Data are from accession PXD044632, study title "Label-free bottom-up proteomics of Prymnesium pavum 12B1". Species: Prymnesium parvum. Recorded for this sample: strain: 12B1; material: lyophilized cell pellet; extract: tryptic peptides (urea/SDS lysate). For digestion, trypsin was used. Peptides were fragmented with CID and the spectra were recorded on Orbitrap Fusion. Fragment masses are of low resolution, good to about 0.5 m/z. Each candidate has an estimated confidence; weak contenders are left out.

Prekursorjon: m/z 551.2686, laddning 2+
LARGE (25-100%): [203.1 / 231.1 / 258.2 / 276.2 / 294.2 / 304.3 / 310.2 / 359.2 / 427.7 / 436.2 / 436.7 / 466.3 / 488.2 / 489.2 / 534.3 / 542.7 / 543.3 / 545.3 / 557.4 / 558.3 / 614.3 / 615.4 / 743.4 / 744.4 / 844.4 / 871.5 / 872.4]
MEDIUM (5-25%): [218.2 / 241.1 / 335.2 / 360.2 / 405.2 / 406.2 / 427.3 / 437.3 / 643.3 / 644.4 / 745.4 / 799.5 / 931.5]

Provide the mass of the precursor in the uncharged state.
The value is 1100.523 Da, the product of (m/z − 1.00728) and 2.

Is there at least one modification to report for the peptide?
The answer is no.

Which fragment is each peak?
a2 at 203.1, b2 at 231.1, y2 at 304.3, b3 at 359.2, y8-H2O^2 at 427.3, y8^2 at 436.2, b4 at 488.2, b5 at 545.3, y5 at 557.4, y6 at 614.3, y7 at 743.4, y8 at 871.5

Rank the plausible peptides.
MVQEGPGVER
Match confidence: 99%
Other contenders: none

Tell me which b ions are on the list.
b2, b3, b4 and b5.

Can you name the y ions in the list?
y2, y5, y6, y7 and y8.